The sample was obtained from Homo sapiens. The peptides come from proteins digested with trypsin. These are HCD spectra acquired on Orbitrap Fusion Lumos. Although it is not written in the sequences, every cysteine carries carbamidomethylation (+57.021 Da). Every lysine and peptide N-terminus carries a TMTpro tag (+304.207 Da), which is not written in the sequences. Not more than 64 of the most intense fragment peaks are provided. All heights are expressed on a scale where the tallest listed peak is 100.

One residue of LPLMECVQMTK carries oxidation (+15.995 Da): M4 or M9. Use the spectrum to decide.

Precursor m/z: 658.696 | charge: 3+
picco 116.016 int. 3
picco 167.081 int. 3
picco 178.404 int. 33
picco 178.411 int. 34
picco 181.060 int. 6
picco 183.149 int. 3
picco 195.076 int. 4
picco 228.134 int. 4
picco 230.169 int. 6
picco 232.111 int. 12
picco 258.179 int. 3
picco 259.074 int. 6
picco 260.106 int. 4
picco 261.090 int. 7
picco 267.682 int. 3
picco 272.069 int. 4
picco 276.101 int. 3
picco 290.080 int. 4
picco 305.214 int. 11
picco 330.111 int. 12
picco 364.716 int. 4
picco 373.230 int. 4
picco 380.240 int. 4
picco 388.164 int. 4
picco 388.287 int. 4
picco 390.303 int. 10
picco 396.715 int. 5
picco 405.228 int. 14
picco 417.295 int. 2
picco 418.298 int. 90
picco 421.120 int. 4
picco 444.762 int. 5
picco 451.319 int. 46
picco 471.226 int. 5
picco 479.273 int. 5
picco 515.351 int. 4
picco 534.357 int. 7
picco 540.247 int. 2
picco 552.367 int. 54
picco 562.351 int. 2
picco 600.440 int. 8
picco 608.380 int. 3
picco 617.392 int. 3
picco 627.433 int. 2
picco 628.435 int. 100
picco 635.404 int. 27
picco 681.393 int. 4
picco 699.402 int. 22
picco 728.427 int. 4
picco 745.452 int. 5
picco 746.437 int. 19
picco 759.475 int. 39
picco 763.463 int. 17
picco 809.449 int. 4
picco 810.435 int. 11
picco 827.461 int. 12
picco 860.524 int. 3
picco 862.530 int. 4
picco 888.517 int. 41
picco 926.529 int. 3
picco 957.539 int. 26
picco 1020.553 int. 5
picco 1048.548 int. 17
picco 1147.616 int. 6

The site is M9, that is, LPLMECVQM(ox)TK. Supporting ion data: y3 at 699.402, b4 at 759.475 and b5 at 888.517. Fit: M9, not M4.

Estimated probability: 0.99
Peak assignments: 228.134 = internal-VQ | 232.111 = internal-CV-28 | 260.106 = internal-CV | 261.090 = internal-ME | 267.682 = y2-18^2+ | 272.069 = internal-EC-18 | 276.101 = internal-QM(ox) | 290.080 = internal-EC | 305.214 = intact tag | 388.164 = internal-CVQ | 390.303 = a1 | 405.228 = y4-18^2+ | 418.298 = b1 | 421.120 = internal-MEC | 451.319 = y1 | 471.226 = internal-PLME | 515.351 = b2 | 534.357 = y2-18 | 552.367 = y2 | 600.440 = a3 | 628.435 = b3 | 635.404 = y3-64 | 681.393 = y3-18 | 699.402 = y3 | 759.475 = b4 | 763.463 = y4-64 | 809.449 = y4-18 | 810.435 = y4-17 | 827.461 = y4 | 860.524 = a5 | 862.530 = y5-64 | 888.517 = b5 | 926.529 = y5 | 1020.553 = a6 | 1048.548 = b6 | 1147.616 = b7